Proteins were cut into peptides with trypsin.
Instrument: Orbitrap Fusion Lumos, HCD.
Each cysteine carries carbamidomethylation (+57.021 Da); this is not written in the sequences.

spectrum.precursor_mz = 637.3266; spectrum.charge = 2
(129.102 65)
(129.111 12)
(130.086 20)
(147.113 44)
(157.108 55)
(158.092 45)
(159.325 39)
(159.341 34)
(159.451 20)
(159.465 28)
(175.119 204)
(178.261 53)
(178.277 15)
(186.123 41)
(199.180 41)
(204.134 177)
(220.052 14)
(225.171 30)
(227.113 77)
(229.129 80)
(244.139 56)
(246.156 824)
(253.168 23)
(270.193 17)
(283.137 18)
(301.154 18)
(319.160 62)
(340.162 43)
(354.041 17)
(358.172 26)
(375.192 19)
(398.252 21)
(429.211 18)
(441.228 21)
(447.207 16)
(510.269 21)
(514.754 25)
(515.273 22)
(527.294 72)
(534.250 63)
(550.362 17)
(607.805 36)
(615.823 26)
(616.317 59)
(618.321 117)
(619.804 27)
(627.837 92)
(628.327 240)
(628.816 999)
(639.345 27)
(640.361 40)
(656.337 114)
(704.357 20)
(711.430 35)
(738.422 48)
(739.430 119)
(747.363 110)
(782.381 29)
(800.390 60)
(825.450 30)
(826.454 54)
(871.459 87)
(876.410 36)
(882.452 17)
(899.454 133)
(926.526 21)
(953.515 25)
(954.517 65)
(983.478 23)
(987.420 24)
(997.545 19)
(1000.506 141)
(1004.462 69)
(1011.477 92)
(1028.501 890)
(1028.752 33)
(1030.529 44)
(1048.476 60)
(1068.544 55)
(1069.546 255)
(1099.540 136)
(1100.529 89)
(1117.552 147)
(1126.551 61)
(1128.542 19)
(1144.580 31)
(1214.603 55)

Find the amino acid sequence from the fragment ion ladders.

From precursor m/z 637.3266 and charge 2+, the neutral mass comes to 1272.639 Da.

y-ion ladder, read starting at the C-terminus, from H2O plus a proton (19.018):
y1 175.119: +156.101 = R
y2 246.156: +71.037 = A
y ion 618.321: +372.165 = possibly W + W
y ion 747.363: +129.042 = E
y ion 876.410: +129.047 = E
y ion 1004.462: +128.052 = Q
y ion 1117.552: +113.090 = L/I
Last y -> MH+ (whole peptide): 156.09 = R

b ions: N-terminus first, starting mass one proton (1.007):
b2 270.193: +269.186 = a gap, perhaps L/I + R
b3 398.252: +128.059 = Q
b4 527.294: +129.042 = E
b5 656.337: +129.043 = E
b7 800.390: +144.053 = a gap, perhaps G + S
b8 899.454: +99.064 = V
b9 1028.501: +129.047 = E
b10 1099.540: +71.039 = A
From the final b ion to the whole peptide (MH+ minus water): 156.10 = R

That gives RLQEE[gap 144.053]VEAR; these steps do not settle the rest. Each L may be isoleucine.

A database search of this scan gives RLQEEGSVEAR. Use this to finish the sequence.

GS weighs 144.053, for the gap of 144.053.
Total: 1272.642 Da calculated, 1272.639 Da from the precursor.

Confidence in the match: 99%
Fragment matches:
m/z 129.111: a1
m/z 157.108: y1-18
m/z 158.092: y1-17
m/z 175.119: y1
m/z 229.129: y2-17
m/z 246.156: y2
m/z 253.168: b2-17
m/z 270.193: b2
m/z 301.154: y6-17(2+)
m/z 358.172: y3-17
m/z 398.252: b3
m/z 441.228: b8-18(2+)
m/z 510.269: b4-17
m/z 514.754: b9(2+)
m/z 527.294: b4
m/z 618.321: y6
m/z 628.327: precursor-18(2+)
m/z 628.816: precursor-17(2+)
m/z 656.337: b5
m/z 747.363: y7
m/z 782.381: b7-18
m/z 800.390: b7
m/z 871.459: a8
m/z 876.410: y8
m/z 899.454: b8
m/z 1000.506: a9
m/z 1004.462: y9
m/z 1011.477: b9-17
m/z 1028.501: b9
m/z 1099.540: b10
m/z 1100.529: y10-17
m/z 1117.552: y10
Another precursor seems to contribute: SRPLNAVSQDGK (2+, m/z 636.34): y1 147.113, y2 204.134, b2 244.139, y3 319.160, y5 534.250, y7 704.357, b7 738.422, b9 953.515, b10 1068.544